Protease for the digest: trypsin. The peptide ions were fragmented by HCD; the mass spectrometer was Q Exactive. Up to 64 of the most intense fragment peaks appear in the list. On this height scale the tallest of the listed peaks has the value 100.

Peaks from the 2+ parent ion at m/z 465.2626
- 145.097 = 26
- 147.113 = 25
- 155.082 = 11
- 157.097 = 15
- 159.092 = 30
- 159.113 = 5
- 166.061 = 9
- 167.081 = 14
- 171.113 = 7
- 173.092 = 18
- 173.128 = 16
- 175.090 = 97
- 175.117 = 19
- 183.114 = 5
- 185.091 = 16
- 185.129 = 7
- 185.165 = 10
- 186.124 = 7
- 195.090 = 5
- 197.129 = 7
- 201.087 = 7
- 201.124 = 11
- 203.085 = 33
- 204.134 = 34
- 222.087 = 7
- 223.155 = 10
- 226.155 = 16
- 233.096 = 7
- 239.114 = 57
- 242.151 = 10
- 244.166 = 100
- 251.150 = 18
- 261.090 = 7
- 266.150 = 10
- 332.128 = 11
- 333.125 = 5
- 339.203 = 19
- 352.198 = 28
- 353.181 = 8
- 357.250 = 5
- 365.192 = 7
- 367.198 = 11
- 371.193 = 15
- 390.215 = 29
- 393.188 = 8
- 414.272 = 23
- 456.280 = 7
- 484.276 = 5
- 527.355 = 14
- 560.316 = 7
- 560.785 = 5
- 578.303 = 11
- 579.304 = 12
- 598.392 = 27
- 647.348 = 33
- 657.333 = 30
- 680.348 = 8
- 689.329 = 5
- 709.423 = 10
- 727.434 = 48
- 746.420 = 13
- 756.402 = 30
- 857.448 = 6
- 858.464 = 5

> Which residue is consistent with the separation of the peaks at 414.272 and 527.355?
The distance between the peaks is 113.083, which fits the residue mass of leucine or isoleucine (L/I), 113.084.

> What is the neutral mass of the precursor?
928.511 Da, obtained as 2 × (m/z − 1.00728).

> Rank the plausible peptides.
{"AMEAIGLPK": 0.90}

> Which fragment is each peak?
147.113  y1+
244.166  y2+
357.250  y3+
414.272  y4+
527.355  y5+
598.392  y6+
727.434  y7+
203.085  b2+
332.128  b3+
226.155  y2-H2O+
709.423  y7-H2O+
175.090  a2+
242.151  internal AIG
371.193  internal EAIG

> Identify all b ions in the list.
b2 and b3.

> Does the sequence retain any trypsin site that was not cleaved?
No missed cleavages.